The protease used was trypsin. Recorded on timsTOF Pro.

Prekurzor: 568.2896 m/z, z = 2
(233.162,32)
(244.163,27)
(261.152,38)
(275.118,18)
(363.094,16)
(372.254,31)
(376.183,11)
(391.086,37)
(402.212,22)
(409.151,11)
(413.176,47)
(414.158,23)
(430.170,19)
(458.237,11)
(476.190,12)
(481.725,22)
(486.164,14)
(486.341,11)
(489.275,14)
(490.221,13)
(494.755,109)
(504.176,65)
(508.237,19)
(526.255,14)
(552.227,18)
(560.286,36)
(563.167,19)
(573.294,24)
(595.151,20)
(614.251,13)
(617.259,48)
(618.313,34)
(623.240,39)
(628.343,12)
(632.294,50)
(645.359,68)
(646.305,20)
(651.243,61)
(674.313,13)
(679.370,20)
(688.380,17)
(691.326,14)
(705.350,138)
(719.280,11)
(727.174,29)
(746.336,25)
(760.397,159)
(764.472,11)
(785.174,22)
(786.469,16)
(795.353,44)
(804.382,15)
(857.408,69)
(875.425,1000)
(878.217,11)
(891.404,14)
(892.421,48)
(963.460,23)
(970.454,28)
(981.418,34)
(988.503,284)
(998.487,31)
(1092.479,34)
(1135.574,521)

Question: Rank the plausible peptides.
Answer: FLDDC(+57.02)IKPK
Confidence: confident

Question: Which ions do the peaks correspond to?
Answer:
- a2, 233.162
- y2, 244.163
- b2, 261.152
- y3, 372.254
- b3, 376.183
- DDC(+57.02) internal, 391.086
- C(+57.02)IK internal, 402.212
- y8 2+, 494.755
- a5, 623.240
- y5-NH3, 628.343
- y5, 645.359
- b5, 651.243
- y6, 760.397
- y7-H2O, 857.408
- y7, 875.425
- b7, 892.421
- y8, 988.503
- prec, 1135.574

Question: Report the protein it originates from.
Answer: Importin N-terminal domain-containing protein (PDIGIT_LOCUS13461, A0A9W4USR1), residues 331 to 339.

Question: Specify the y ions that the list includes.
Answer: y2, y3, y5, y6, y7 and y8.